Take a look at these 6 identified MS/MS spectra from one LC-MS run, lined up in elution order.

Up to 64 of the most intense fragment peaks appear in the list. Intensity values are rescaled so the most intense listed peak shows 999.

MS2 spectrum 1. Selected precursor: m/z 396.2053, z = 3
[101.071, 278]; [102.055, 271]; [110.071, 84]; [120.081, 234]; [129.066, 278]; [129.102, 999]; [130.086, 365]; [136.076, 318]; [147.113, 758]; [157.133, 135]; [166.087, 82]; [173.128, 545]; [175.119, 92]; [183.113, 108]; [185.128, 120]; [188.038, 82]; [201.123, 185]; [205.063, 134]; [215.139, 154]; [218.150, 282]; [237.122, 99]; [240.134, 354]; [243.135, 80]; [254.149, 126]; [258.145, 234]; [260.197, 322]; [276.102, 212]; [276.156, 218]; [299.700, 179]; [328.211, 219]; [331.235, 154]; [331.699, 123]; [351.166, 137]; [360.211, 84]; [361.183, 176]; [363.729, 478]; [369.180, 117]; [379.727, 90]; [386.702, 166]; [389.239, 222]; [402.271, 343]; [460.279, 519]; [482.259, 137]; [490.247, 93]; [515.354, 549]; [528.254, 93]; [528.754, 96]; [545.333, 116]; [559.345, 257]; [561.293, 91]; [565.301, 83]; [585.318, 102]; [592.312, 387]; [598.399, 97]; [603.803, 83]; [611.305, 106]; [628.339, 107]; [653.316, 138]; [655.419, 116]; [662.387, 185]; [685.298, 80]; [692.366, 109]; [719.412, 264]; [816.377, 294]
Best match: LEKYYDDIK, confident
Mods: none; Precursor mass error: +1.9 ppm; Bond coverage: 6 of 8; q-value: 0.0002
Ion assignments: 102.055 [Imm-E] | 129.102 [y1-18] | 130.086 [y1-17] | 136.076 [Imm-Y] | 147.113 [y1] | 215.139 [a2] | 243.135 [b2] | 260.197 [y2] | 490.247 [y4] | 528.254 [y8-18^2+] | 528.754 [y8-17^2+] | 653.316 [y5] | 816.377 [y6]

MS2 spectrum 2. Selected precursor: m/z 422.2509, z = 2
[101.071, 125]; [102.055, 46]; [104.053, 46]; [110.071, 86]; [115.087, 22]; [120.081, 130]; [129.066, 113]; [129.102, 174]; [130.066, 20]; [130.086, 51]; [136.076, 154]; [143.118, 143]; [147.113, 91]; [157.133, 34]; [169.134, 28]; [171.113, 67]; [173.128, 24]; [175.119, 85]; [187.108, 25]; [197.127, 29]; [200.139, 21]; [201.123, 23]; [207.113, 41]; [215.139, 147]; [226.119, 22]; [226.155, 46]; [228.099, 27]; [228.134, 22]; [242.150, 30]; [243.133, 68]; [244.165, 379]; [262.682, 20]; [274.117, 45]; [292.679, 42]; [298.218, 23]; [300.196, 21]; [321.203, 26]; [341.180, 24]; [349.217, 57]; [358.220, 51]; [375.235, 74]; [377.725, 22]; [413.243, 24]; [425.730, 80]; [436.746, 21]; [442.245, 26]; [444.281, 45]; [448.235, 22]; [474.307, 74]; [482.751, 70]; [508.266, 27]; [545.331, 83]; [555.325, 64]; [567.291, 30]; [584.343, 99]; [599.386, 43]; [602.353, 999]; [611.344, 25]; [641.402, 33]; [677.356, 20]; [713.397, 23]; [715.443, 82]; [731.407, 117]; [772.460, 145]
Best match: AGIGTSLPK, confident
Mods: none; Precursor mass error: +1.3 ppm; Bond coverage: 7 of 8; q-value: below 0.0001
Ion assignments: 101.071 [a2] | 129.066 [b2] | 129.102 [y1-18] | 130.086 [y1-17] | 143.118 [int GI-28] | 147.113 [y1] | 171.113 [int GI] | 173.128 [int SL-28] | 201.123 [int SL] | 226.155 [y2-18] | 228.134 [int GIG] | 242.150 [b3] | 244.165 [y2] | 292.679 [y6-18^2+] | 349.217 [y7-18^2+] | 358.220 [y7^2+] | 377.725 [y8-18^2+] | 413.243 [precursor-18^2+] | 444.281 [y4] | 545.331 [y5] | 584.343 [y6-18] | 602.353 [y6] | 715.443 [y7] | 772.460 [y8]

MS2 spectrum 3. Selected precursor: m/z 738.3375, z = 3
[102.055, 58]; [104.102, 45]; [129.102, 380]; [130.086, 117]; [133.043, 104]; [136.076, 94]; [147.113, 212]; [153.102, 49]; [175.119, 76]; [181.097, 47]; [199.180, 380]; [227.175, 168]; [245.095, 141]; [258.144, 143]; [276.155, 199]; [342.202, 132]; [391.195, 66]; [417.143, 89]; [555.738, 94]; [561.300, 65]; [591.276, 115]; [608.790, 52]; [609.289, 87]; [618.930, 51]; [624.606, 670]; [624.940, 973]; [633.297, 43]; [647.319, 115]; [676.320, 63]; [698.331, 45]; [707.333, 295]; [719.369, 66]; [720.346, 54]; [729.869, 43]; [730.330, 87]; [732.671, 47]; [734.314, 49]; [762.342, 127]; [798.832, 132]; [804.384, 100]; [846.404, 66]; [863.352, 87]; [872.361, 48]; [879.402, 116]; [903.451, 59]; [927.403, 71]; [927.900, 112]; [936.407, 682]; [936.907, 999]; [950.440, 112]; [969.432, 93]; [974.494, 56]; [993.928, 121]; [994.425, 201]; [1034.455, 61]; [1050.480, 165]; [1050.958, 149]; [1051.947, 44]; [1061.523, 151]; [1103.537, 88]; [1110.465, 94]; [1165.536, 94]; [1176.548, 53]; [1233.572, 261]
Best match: ILDPRDTYEC(cam)AC(cam)KWEEK, confident
Mods: carbamidomethylation on C10 and carbamidomethylation on C12; Precursor mass error: -1.0 ppm; Bond coverage: 10 of 16; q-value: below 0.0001
Ion assignments: 102.055 [Imm-E] | 129.102 [y1-18] | 130.086 [y1-17] | 133.043 [Imm-C(cam)] | 136.076 [Imm-Y] | 147.113 [y1] | 199.180 [a2] | 227.175 [b2] | 258.144 [y2-18] | 276.155 [y2] | 342.202 [b3] | 555.738 [y8^2+] | 591.276 [y4] | 624.606 [y14^3+] | 624.940 [y14^3+ 13C] | 633.297 [int PRDTY] | 719.369 [y5] | 762.342 [int PRDTYE] | 879.402 [y6] | 927.403 [y14-18^2+] | 927.900 [y14-17^2+] | 936.407 [y14^2+] | 936.907 [y14^2+ 13C] | 950.440 [y7] | 969.432 [b15^2+] | 974.494 [b8] | 1103.537 [b9] | 1110.465 [y8]

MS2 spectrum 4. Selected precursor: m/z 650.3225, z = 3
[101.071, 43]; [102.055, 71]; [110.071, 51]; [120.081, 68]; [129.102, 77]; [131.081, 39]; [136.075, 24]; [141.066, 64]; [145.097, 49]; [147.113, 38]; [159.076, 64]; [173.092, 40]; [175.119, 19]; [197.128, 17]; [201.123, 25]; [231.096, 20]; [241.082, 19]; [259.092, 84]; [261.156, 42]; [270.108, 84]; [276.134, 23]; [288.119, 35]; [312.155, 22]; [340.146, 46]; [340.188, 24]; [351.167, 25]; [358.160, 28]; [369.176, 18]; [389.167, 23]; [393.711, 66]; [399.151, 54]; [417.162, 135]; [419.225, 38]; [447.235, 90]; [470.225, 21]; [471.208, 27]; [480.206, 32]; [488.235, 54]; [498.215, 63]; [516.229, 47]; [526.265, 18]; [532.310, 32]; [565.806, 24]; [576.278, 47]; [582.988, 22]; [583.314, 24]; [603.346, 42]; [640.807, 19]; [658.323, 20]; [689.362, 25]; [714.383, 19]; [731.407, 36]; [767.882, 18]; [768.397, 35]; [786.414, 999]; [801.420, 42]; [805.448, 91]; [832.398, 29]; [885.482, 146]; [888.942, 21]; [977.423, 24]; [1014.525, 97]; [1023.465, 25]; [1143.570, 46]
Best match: VTEFQNEELQQAIGNTK, probable
Mods: none; Precursor mass error: -4.2 ppm; Bond coverage: 7 of 16; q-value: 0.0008
Ion assignments: 101.071 [Imm-Q] | 102.055 [Imm-E] | 120.081 [Imm-F] | 129.102 [y1-18] | 147.113 [y1] | 173.092 [y3-17^2+] | 201.123 [b2] | 312.155 [b3-18] | 419.225 [y4] | 532.310 [y5] | 603.346 [y6] | 714.383 [y7-17] | 731.407 [y7] | 977.423 [b8]
Likely co-fragmented peptide: GTEEVPLEWGGK (2+, m/z 651.32): 159.076 [b2] | 261.156 [y3] | 288.119 [b3] | 417.162 [b4] | 447.235 [y4] | 516.229 [b5] | 576.278 [y5] | 689.362 [y6] | 786.414 [y7] | 885.482 [y8] | 1014.525 [y9] | 1143.570 [y10]

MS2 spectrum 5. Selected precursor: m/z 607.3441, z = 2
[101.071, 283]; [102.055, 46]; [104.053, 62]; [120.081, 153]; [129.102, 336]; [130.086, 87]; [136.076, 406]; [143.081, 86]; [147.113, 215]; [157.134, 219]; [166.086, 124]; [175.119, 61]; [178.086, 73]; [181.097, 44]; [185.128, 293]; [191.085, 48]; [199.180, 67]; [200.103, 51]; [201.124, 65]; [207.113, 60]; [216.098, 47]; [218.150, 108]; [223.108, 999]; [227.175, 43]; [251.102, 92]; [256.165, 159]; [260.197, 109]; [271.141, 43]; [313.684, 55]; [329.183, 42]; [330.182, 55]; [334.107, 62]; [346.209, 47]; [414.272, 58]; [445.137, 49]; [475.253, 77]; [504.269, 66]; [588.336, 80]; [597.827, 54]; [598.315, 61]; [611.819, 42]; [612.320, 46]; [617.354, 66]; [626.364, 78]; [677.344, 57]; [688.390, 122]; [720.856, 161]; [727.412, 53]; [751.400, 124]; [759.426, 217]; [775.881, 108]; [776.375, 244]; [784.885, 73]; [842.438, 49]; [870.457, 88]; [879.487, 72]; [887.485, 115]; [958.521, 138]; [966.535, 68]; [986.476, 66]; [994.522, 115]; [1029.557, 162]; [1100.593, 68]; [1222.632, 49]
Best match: LAAAQAAIEDLK, confident
Mods: none; Precursor mass error: +1.8 ppm; Bond coverage: 10 of 11; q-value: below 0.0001
Ion assignments: 101.071 [Imm-Q] | 102.055 [Imm-E] | 129.102 [y1-18] | 130.086 [y1-17] | 147.113 [y1] | 157.134 [a2] | 185.128 [b2] | 256.165 [b3] | 260.197 [y2] | 271.141 [int AAQ] | 504.269 [y4] | 617.354 [y5] | 688.390 [y6] | 759.426 [y7] | 870.457 [y8-17] | 887.485 [y8] | 958.521 [y9] | 1029.557 [y10] | 1100.593 [y11]
Likely co-fragmented peptide: SYQSMDIDKYIEQAK (3+, m/z 606.96): 218.150 [y2] | 251.102 [b2] | 346.209 [y3] | 475.253 [y4] | 588.336 [y5] | 751.400 [y6] | 994.522 [y8] | 1222.632 [y10]

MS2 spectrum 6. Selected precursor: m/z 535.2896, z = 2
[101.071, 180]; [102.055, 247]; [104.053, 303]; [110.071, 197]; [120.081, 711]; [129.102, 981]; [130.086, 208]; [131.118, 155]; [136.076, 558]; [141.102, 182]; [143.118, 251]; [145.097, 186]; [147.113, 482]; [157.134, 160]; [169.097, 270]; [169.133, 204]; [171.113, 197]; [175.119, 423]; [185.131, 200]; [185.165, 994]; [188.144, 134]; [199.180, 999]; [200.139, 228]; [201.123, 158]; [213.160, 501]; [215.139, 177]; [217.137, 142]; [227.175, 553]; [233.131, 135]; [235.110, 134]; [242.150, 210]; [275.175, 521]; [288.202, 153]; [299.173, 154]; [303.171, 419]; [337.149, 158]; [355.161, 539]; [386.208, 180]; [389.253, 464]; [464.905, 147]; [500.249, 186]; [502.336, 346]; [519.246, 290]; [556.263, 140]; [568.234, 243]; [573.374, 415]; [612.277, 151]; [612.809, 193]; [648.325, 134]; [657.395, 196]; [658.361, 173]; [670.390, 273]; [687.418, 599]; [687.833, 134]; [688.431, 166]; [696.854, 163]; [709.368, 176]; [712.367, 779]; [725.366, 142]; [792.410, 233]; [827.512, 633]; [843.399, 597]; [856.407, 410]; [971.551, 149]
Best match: LIMPYSAFK, probable
Mods: none; Precursor mass error: -2.9 ppm; Bond coverage: 3 of 8; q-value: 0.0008; Protein match: DUF4434 domain-containing protein (DWX27_06690, A0AAQ0RSR7); Location: 183-191; Organism: Bacteroides intestinalis
Ion assignments: 104.053 [Imm-M] | 120.081 [Imm-F] | 129.102 [y1-18] | 130.086 [y1-17] | 136.076 [Imm-Y] | 147.113 [y1] | 199.180 [a2] | 227.175 [b2] | 712.367 [y6] | 843.399 [y7]

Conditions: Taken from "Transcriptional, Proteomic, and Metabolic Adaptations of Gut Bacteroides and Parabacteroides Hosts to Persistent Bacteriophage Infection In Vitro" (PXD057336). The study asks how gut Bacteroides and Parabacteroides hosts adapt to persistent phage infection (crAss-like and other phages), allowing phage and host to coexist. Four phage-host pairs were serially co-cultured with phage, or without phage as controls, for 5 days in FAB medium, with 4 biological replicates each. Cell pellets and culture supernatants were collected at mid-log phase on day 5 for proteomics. Digest: trypsin. Mass spectrometer Orbitrap Exploris 480, fragmentation HCD.